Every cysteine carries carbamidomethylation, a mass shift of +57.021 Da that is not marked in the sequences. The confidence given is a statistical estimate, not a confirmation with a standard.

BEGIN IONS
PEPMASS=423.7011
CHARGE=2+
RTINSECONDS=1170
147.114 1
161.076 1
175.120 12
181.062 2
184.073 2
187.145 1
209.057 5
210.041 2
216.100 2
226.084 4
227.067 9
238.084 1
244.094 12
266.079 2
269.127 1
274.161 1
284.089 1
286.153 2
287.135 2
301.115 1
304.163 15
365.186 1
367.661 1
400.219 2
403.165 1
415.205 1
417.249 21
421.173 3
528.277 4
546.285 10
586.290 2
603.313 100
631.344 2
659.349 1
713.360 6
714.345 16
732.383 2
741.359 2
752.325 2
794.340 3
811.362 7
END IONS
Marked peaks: 175.120: y1 +R | 304.163: y2 +E | 417.249: y3 +L | 603.313: y5 +GE | 244.094: b2 +DQ | 301.115: b3 +G | 286.153: y2-H2O | 287.135: y2-NH3 | 400.219: y3-NH3 | 528.277: y4-H2O | 586.290: y5-NH3 | 713.360: y6-H2O | 714.345: y6-NH3 | 226.084: b2-H2O | 227.067: b2-NH3 | 284.089: b3-NH3 | 216.100: a2
Sequence: DQGELER
ID confidence: 99%
Modifications: none; Elemental formula: C33H55N11O15; Error: -0.3 ppm; Source protein: Myosin-9 (MYH9, P35579); Location: 203-209; Protein's organism: Homo sapiens; Neutral mass: 845.388 Da

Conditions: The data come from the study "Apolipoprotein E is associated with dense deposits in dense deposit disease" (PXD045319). Origin (species): Homo sapiens. Recorded for this sample: material: laser-microdissected glomeruli (FFPE kidney biopsy); clinical group: C3 glomerulonephritis. Proteolysis: trypsin.